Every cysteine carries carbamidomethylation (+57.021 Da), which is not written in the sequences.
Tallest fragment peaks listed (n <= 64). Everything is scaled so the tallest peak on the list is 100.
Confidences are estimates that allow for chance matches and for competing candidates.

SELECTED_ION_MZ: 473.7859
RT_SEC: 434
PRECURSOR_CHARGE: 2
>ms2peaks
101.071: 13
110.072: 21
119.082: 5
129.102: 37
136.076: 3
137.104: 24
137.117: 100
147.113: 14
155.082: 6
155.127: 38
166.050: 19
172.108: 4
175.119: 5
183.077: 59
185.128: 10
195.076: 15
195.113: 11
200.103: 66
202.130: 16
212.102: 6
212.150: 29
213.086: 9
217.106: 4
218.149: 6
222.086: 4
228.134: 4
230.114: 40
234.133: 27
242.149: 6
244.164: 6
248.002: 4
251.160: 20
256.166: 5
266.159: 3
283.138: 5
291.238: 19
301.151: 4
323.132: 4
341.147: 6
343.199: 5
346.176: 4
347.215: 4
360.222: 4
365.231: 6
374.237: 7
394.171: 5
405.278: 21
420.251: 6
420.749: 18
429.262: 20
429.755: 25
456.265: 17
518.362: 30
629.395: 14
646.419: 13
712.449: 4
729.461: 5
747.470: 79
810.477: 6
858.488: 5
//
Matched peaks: 137.12 = y1-H2O, 747.47 = y6, 200.10 = b2, 183.08 = b2-NH3, 230.11 = internal QT, 155.13 = y1, 518.36 = y4, 429.76 = y7-NH3++, 405.28 = y3, 429.26 = y7-H2O++, 251.16 = internal NK(+8.01), 291.24 = y2, 629.40 = y5-NH3, 101.07 = imm(Q), 646.42 = y5, 374.24 = y6++, 365.23 = y6-H2O++, 212.10 = internal QT-H2O, 242.15 = internal QL, 729.46 = y6-H2O, 283.14 = b3-H2O, 343.20 = internal TQL, 172.11 = a2, 301.15 = b3, 228.13 = internal LN
Shortlist:
* AQTQLNK(+8.01)K(+8.01) (high, 99%)
Theoretical neutral mass: 945.5578 Da
Matched intensity: 62%
Bonds covered: 6 of 7
Protein: DNA topoisomerase 2-beta (TOP2B, Q02880)
Stretches of unproven order: A1-Q2

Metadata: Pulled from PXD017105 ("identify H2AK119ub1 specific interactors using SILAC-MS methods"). The sample analysed here came from Homo sapiens. Sample conditions: strain: HEK293T; material: nuclear extract pull-down; extract: mononucleosome pull-down, in-gel digest; bait: H2AK119ub1 mononucleosome and unmodified H2A mononucleosome mixed. Peptides were generated by digestion with trypsin. Run on Q Exactive, fragmented with HCD.